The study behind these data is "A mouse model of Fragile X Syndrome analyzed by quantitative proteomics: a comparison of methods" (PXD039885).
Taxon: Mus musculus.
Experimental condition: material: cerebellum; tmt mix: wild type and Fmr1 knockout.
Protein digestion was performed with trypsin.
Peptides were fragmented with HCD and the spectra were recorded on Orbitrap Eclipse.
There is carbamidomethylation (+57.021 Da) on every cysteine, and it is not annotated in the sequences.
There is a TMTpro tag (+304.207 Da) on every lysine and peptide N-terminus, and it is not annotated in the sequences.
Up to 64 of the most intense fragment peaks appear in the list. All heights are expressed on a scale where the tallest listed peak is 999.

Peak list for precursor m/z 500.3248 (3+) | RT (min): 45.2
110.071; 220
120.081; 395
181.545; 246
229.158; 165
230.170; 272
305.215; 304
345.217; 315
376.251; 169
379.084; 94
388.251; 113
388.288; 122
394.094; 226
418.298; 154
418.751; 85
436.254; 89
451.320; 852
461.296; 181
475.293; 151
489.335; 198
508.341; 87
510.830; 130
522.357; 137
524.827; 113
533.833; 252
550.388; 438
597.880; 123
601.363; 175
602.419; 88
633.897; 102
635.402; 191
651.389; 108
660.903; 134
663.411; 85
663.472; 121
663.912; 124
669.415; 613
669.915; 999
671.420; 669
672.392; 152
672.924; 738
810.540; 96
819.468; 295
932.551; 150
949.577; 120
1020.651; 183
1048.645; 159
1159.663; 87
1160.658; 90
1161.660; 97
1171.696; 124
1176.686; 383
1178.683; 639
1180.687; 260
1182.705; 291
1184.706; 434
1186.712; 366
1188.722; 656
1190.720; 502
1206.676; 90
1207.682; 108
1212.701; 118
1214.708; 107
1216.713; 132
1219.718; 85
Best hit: LRDFLVK (99%)
Chemical formula: C58[13C]14H121N13[15N]4O16
Precursor error: -0.2 ppm
Cleavages seen: 5 of 6
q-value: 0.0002
Source protein: DNA polymerase subunit gamma-2 (Polg2, Q9QZM2)
Organism: Mus musculus
Residues the ladder does not order: R2-D3
Ions assigned:
110.071; 220 = ?
120.081; 395 = imm. F
181.545; 246 = ?
229.158; 165 = ?
230.170; 272 = ?
305.215; 304 = intact tag
345.217; 315 = b3 2+
376.251; 169 = ?
379.084; 94 = ?
388.251; 113 = ?
388.288; 122 = ?
394.094; 226 = ?
418.298; 154 = b1
418.751; 85 = b4 2+
436.254; 89 = ?
451.320; 852 = y1
461.296; 181 = ?
475.293; 151 = b5 2+
489.335; 198 = ?
508.341; 87 = ?
510.830; 130 = ?
522.357; 137 = ?
524.827; 113 = b6 2+
533.833; 252 = ?
550.388; 438 = y2
597.880; 123 = ?
601.363; 175 = ?
602.419; 88 = ?
633.897; 102 = ?
635.402; 191 = ?
651.389; 108 = ?
660.903; 134 = ?
663.411; 85 = ?
663.472; 121 = y3
663.912; 124 = ?
669.415; 613 = ?
669.915; 999 = ?
671.420; 669 = b3-H2O
672.392; 152 = ?
672.924; 738 = ?
810.540; 96 = y4
819.468; 295 = b4-NH3
932.551; 150 = b5-NH3
949.577; 120 = b5
1020.651; 183 = a6
1048.645; 159 = b6
1159.663; 87 = ?
1160.658; 90 = ?
1161.660; 97 = ?
1171.696; 124 = ?
1176.686; 383 = ?
1178.683; 639 = ?
1180.687; 260 = ?
1182.705; 291 = ?
1184.706; 434 = ?
1186.712; 366 = ?
1188.722; 656 = ?
1190.720; 502 = ?
1206.676; 90 = ?
1207.682; 108 = ?
1212.701; 118 = ?
1214.708; 107 = ?
1216.713; 132 = ?
1219.718; 85 = ?